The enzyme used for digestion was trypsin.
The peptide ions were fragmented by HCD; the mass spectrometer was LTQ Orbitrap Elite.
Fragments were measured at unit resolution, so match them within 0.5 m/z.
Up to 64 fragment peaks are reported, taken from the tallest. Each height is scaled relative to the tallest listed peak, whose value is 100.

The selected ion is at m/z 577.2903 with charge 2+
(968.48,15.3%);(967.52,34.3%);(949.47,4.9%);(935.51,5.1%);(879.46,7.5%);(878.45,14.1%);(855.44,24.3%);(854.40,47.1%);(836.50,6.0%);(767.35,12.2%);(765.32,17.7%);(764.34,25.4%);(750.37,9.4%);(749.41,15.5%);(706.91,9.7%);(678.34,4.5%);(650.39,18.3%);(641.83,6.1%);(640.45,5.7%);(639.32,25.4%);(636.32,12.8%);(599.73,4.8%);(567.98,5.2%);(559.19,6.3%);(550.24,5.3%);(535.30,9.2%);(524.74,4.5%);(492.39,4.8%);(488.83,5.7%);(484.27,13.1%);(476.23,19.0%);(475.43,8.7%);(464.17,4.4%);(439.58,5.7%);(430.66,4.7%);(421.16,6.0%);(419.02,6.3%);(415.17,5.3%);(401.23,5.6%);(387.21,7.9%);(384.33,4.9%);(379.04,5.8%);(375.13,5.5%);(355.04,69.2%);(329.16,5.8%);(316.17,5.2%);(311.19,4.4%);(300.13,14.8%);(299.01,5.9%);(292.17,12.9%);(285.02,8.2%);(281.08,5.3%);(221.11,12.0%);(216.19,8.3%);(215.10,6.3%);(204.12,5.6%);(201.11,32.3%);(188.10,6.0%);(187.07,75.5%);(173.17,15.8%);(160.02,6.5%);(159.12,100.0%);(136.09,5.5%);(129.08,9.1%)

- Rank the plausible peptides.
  {"SVLSQYKEEA": "99%"}

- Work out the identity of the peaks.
  a2 159.12, b2 187.07, y7 854.40, y8 967.52, y2-H2O 201.11, y5 639.32, y7 iso1 855.44, y4 476.23, a6 650.39, y6-H2O 749.41, y8 iso1 968.48, b3 300.13, y8^2 484.27, y6 767.35, y8-H2O^2 475.43, b4 387.21, y5 iso1 640.45, immonium Y 136.09, b8 935.51, y6^2 384.33, y8-H2O 949.47, b6 678.34